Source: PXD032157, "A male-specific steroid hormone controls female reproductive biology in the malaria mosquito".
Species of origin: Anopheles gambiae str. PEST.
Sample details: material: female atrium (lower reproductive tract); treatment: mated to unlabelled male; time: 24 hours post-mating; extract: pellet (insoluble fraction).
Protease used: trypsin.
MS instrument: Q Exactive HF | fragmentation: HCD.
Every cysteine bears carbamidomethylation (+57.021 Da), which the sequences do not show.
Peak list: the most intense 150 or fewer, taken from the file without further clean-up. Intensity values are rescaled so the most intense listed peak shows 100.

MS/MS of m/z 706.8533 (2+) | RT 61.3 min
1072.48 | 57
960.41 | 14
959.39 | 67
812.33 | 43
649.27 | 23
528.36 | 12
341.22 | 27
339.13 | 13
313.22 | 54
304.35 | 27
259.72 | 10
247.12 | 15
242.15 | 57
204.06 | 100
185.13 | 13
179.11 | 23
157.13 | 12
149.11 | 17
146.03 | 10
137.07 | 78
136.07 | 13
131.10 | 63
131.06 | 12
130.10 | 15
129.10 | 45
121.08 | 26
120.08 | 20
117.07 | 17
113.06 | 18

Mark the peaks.
  649.27 y6
  812.33 y7
  959.39 y8
  1072.48 y9
  185.13 b2
  242.15 b3
  341.22 b4
  157.13 a2
  313.22 a4
  120.08 imm. F
  136.07 imm. Y

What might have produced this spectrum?
1. LAGVIFYGEGCAR, very strong

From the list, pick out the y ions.
y6, y7, y8 and y9.